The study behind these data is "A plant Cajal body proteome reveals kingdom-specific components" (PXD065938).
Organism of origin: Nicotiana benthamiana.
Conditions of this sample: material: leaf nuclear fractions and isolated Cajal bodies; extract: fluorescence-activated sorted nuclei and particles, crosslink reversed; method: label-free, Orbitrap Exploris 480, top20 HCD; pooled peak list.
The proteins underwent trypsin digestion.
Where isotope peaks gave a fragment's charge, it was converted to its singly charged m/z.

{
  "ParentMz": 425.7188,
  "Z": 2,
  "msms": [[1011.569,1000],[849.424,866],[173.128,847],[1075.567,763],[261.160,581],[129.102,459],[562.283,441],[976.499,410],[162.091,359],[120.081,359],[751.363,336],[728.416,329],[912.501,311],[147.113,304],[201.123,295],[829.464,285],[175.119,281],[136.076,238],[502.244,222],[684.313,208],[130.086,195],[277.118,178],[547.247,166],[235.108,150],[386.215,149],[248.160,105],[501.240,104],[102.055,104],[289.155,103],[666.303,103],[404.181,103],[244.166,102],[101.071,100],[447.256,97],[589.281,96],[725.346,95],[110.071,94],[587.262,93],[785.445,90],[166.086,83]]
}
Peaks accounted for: 147.113 (y1), 248.160 (y2), 447.256 (y4), 562.283 (y5), 725.346 (y6), 289.155 (b2), 404.181 (b3), 129.102 (y1-H2O), 130.086 (y1-NH3), 261.160 (a2), 101.071 (Imm-Q), 136.076 (Imm-Y)
Peptide matches:
- [Delta:H(2)C(2)]-VYDQATK - 80%
Observed mass: 849.423 Da